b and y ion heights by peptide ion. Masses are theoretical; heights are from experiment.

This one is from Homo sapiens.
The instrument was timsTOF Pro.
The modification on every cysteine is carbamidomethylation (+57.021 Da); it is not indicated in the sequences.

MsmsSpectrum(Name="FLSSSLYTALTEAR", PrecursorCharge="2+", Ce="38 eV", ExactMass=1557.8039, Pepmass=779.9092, peaks=[(261.1598, 61, "b2"), (589.3304, 84, "y5"), (660.3675, 92, "y6"), (761.4152, 100, "y7"), (924.4785, 91, "y8"), (1037.5626, 77, "y9"), (1124.5946, 32, "y10"), (1211.6266, 55, "y11"), (1298.6587, 85, "y12")])

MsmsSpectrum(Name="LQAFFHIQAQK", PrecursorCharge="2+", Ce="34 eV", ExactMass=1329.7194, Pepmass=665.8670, peaks=[(242.1499, 65, "b2"), (313.1870, 65, "b3"), (346.2085, 45, "y3"), (460.2554, 65, "b4"), (474.2671, 65, "y4"), (587.3511, 55, "y5"), (607.3239, 45, "b5"), (724.4100, 94, "y6"), (744.3828, 73, "b6"), (857.4669, 39, "b7"), (871.4785, 26, "y7"), (985.5254, 27, "b8"), (1018.5469, 25, "y8"), (1056.5625, 27, "b9"), (1089.5840, 100, "y9"), (1184.6211, 25, "b10"), (1217.6426, 11, "y10")])

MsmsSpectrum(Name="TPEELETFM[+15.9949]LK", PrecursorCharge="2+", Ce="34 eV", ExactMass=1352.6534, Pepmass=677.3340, peaks=[(260.1969, 93, "y2"), (328.1503, 100, "b3"), (407.2323, 100, "y3"), (457.1929, 33, "b4"), (554.3007, 31, "y4"), (570.2770, 82, "b5"), (655.3484, 75, "y5"), (699.3196, 56, "b6"), (784.3909, 54, "y6"), (897.4750, 32, "y7"), (947.4357, 60, "b8"), (1026.5176, 85, "y8"), (1155.5602, 33, "y9")])